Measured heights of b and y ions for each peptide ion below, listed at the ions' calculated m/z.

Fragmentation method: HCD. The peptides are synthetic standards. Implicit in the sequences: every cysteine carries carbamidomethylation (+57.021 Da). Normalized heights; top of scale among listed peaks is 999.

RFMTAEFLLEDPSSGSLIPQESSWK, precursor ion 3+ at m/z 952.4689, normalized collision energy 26
{1746.818, 39} [y(16)]
{1502.749, 90} [y(14)]
{1405.696, 48} [y(13)]
{1353.651, 337} [b(11)]
{1318.664, 48} [y(12)]
{1238.624, 201} [b(10)]
{1231.632, 101} [y(11)]
{1174.610, 44} [y(10)]
{1109.581, 137} [b(9)]
{1087.578, 41} [y(9)]
{996.497, 225} [b(8)]
{974.494, 224} [y(8)]
{884.914, 62} [b(16)++]
{883.413, 119} [b(7)]
{861.410, 999} [y(7)]
{751.878, 130} [y(14)++]
{736.345, 110} [b(6)]
{636.299, 45} [y(5)]
{607.302, 58} [b(5)]
{507.256, 68} [y(4)]
{442.210, 44} [b(7)++]
{431.209, 165} [y(7)++]
{147.113, 81} [y(1)]

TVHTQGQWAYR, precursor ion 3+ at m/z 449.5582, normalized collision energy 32
{780.379, 44} [y(6)]
{752.369, 175} [b(7)]
{723.357, 38} [y(5)]
{624.310, 141} [b(6)]
{623.310, 30} [y(10)++]
{595.299, 998} [y(4)]
{573.776, 20} [y(9)++]
{567.289, 106} [b(5)]
{439.230, 86} [b(4)]
{409.219, 999} [y(3)]
{376.688, 19} [b(7)++]
{338.182, 687} [y(2)]
{312.659, 139} [b(6)++]
{201.123, 50} [b(2)]
{175.119, 322} [y(1)]

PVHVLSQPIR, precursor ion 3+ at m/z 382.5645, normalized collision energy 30
{713.430, 51} [y(6)]
{633.372, 64} [b(6)]
{600.346, 274} [y(5)]
{546.340, 102} [b(5)]
{433.256, 380} [b(4)]
{385.256, 999} [y(3)]
{334.187, 526} [b(3)]
{317.190, 59} [b(6)++]
{288.203, 152} [y(2)]
{273.674, 64} [b(5)++]
{217.132, 38} [b(4)++]
{197.128, 55} [b(2)]
{193.132, 146} [y(3)++]
{175.119, 319} [y(1)]

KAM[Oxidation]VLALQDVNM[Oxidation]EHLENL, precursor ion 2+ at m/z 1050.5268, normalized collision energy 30
{1541.726, 184} [y(13)]
{1475.723, 107} [b(13)]
{1470.689, 182} [y(12)]
{1357.605, 256} [y(11)]
{1229.547, 348} [y(10)]
{1114.520, 389} [y(9)]
{1085.602, 237} [b(10)]
{1015.451, 373} [y(8)]
{986.534, 999} [b(9)]
{984.979, 672} [b(17)++]
{927.958, 738} [b(16)++]
{901.408, 229} [y(7)]
{871.507, 344} [b(8)]
{863.437, 462} [b(15)++]
{806.895, 974} [b(14)++]
{754.373, 205} [y(6)]
{743.448, 680} [b(7)]
{673.844, 82} [b(12)++]
{630.364, 864} [b(6)]
{625.330, 766} [y(5)]
{559.327, 912} [b(5)]
{488.271, 87} [y(4)]
{446.243, 664} [b(4)]
{375.187, 73} [y(3)]
{347.175, 511} [b(3)]
{246.145, 185} [y(2)]
{200.139, 177} [b(2)]

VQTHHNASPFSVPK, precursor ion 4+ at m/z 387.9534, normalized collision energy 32
{875.412, 47} [b(8)]
{788.380, 23} [b(7)]
{717.343, 27} [b(6)]
{674.387, 10} [y(6)]
{661.336, 3} [y(12)++]
{603.300, 41} [b(5)]
{577.334, 27} [y(5)]
{486.736, 32} [b(9)++]
{466.241, 19} [b(4)]
{438.210, 213} [b(8)++]
{430.266, 178} [y(4)]
{394.694, 272} [b(7)++]
{359.175, 176} [b(6)++]
{343.234, 46} [y(3)]
{337.697, 16} [y(6)++]
{329.182, 14} [b(3)]
{302.154, 8} [b(5)++]
{292.475, 9} [b(8)+++]
{289.171, 2} [y(5)++]
{263.465, 9} [b(7)+++]
{244.166, 999} [y(2)]
{239.786, 5} [b(6)+++]
{228.134, 106} [b(2)]
{172.121, 4} [y(3)++]
{147.113, 184} [y(1)]
{122.586, 7} [y(2)++]

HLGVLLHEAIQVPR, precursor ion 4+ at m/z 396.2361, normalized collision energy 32
{1083.631, 8} [b(10)]
{970.547, 35} [b(9)]
{899.510, 8} [b(8)]
{812.462, 6} [y(7)]
{770.467, 30} [b(7)]
{666.393, 7} [y(12)++]
{633.408, 301} [b(6)]
{542.319, 84} [b(10)++]
{520.324, 112} [b(5)]
{499.299, 143} [y(4)]
{485.777, 870} [b(9)++]
{450.259, 860} [b(8)++]
{407.240, 83} [b(4)]
{385.737, 452} [b(7)++]
{371.240, 298} [y(3)]
{308.172, 39} [b(3)]
{272.172, 999} [y(2)]
{251.150, 362} [b(2)]
{250.153, 7} [y(4)++]
{186.124, 5} [y(3)++]
{175.119, 466} [y(1)]
{136.589, 61} [y(2)++]

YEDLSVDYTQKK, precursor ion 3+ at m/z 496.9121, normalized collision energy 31
{1081.589, 61} [y(9)]
{968.505, 519} [y(8)]
{881.473, 317} [y(7)]
{782.404, 999} [y(6)]
{667.377, 465} [y(5)]
{663.333, 580} [y(11)++]
{608.256, 72} [b(5)]
{598.812, 699} [y(10)++]
{541.298, 465} [y(9)++]
{504.314, 368} [y(4)]
{484.756, 607} [y(8)++]
{441.240, 266} [y(7)++]
{408.140, 322} [b(3)]
{403.266, 75} [y(3)]
{391.706, 164} [y(6)++]
{334.192, 191} [y(5)++]
{293.113, 399} [b(2)]
{275.208, 213} [y(2)]
{147.113, 539} [y(1)]